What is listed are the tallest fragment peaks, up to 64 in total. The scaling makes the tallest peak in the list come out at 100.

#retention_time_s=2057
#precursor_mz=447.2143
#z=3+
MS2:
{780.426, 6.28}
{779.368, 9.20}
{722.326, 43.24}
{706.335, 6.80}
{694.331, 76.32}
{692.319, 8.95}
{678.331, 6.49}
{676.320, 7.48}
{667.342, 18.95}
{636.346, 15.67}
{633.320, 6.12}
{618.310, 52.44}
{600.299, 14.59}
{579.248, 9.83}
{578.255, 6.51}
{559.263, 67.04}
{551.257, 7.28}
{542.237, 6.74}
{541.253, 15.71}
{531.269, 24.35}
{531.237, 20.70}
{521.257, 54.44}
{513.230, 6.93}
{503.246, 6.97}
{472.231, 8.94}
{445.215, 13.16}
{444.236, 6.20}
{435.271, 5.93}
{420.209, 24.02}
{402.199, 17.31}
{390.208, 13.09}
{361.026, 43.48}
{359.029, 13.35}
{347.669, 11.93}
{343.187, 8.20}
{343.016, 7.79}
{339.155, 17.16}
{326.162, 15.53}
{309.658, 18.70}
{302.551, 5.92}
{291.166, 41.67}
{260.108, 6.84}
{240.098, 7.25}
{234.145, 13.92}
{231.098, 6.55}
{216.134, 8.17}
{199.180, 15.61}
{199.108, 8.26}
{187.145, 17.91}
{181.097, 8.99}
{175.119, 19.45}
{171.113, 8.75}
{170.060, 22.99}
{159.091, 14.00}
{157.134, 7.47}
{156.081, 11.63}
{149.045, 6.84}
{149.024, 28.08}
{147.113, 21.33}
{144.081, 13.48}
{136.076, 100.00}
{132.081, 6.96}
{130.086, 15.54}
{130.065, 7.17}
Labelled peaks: y1 +K = 147.113, y2 +S = 234.145, y3 +G = 291.166, y4 +E = 420.209, y5 +T = 521.257, y6 +P = 618.310, y6(2+) = 309.658, b2 +WR = 343.187, b3 +E = 472.231, b4 +S = 559.263, b5 +Y = 722.326, y1-NH3 = 130.086, y2-H2O = 216.134, y4-H2O = 402.199, y5-H2O = 503.246, y6-H2O = 600.299, b2-NH3 = 326.162, b4-H2O = 541.253, b4-NH3 = 542.237, a3 = 444.236, a4 = 531.269, a5 = 694.331, PT-CO internal = 171.113, PT-H2O internal = 181.097, PT internal = 199.108, TE internal = 231.098, immonium Y = 136.076, immonium W = 159.091
First choice: WRESYPTEGSK
Chance of being right: 0.99
Mass error: +0.5 ppm
Share of listed intensity explained: 62%
Cleavages seen: 9 of 10
Source protein: Malonate--CoA ligase (KK1_000358, A0A151SHA8)
Species: Cajanus cajan
Precursor neutral mass: 1338.621 Da
Order not fixed by the main ion series: W1-R2

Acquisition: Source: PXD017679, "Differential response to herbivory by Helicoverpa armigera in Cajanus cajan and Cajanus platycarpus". Organism of origin: Cajanus cajan. Leaf proteomes of pod borer susceptible Cajanus cajan and resistant wild relative Cajanus platycarpus are compared after Helicoverpa armigera herbivory. The design likely includes control and herbivore-fed leaves at time points such as 96 h. Recorded for this sample: material: leaf. The digest was prepared with trypsin. MS/MS acquired on Q Exactive HF.